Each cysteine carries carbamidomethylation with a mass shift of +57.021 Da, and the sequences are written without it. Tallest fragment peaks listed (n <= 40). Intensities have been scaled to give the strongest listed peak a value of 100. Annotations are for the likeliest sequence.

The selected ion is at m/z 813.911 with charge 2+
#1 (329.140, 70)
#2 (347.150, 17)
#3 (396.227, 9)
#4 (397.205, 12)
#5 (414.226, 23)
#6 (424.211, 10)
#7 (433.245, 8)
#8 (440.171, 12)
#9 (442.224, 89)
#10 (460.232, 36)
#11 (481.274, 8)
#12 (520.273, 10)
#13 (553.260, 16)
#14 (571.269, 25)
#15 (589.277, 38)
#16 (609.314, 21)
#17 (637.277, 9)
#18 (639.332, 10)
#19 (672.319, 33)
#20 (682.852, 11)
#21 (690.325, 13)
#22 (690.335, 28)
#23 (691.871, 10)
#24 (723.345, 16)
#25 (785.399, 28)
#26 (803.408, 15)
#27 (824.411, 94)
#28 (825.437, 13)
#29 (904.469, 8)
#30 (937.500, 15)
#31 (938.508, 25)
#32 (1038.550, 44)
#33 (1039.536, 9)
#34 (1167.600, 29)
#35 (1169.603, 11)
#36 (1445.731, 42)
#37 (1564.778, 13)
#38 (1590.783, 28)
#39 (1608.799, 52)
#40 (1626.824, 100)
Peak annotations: 609.314: y(5); 824.411: y(7) +TN; 937.500: y(8) +L; 1038.550: y(9) +T; 1167.600: y(10) +E; 347.150: b(4); 460.232: b(5) +L; 589.277: b(6) +E; 690.335: b(7) +T; 803.408: b(8) +L; 904.469: b(9) +T; 682.852: y(12)-NH3²⁺; 329.140: b(4)-H2O; 442.224: b(5)-H2O; 571.269: b(6)-H2O; 672.319: b(7)-H2O; 785.399: b(8)-H2O; 1626.824: precursor
Best match: SGTTLETLTNESFVK
How sure: 99%
Modified residues: none; Calculated mass: 1625.8148 Da; Explained intensity: 66%; Bonds covered: 7 of 14; Observed mass: 1625.807 Da

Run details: enzyme=trypsin.